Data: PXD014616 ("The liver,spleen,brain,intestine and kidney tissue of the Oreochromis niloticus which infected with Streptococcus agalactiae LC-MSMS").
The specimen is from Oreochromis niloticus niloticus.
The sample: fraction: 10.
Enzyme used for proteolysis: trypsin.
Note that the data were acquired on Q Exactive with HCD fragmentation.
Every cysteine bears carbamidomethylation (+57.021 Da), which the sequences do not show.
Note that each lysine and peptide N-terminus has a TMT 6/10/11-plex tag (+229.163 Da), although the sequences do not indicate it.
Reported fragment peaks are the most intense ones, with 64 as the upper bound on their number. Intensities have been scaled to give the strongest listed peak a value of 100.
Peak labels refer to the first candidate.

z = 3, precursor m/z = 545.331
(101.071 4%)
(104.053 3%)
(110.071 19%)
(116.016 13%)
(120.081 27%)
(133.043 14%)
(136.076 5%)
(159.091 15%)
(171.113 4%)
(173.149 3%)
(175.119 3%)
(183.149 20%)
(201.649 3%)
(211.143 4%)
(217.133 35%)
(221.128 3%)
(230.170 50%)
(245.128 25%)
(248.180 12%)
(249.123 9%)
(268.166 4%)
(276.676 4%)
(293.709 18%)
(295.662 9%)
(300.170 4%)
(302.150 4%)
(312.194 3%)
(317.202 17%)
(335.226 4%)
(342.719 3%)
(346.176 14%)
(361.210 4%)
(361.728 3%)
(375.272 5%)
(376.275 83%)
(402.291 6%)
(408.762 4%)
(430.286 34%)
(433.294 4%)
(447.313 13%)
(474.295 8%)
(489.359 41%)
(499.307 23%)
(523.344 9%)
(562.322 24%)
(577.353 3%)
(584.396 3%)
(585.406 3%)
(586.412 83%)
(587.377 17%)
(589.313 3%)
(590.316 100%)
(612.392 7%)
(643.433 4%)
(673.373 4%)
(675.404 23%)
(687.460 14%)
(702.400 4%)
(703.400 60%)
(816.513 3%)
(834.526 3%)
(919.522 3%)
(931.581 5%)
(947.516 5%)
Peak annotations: 120.081: imm. F, 133.043: imm. C(cam), 183.149: int(IP-CO), 211.143: int(IP), 217.133: int(PF-CO), 221.128: int(FT-CO), 230.170: tag ion, 245.128: int(PF), 249.123: int(FT), 293.709: y3^2+, 312.194: int(TPL), 317.202: b1, 335.226: y4-H2O^2+, 346.176: int(PFT), 376.275: y1, 402.291: a2, 408.762: y5-H2O^2+, 430.286: b2, 489.359: y2, 562.322: a3, 586.412: y3, 590.316: b3, 675.404: a4, 687.460: y4, 703.400: b4, 816.513: y5-H2O, 834.526: y5, 919.522: a6, 931.581: y6, 947.516: b6
Proposed peptide: SLCIPFTPLK
How sure: secure
Molecular formula: C71[13C]8H130N14[15N]2O18S; Backbone bonds with an ion: 9 of 9; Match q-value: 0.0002; Protein match: Bifunctional glutamate/proline--tRNA ligase (EPRS1, A0A669F2J5); Species: Oreochromis niloticus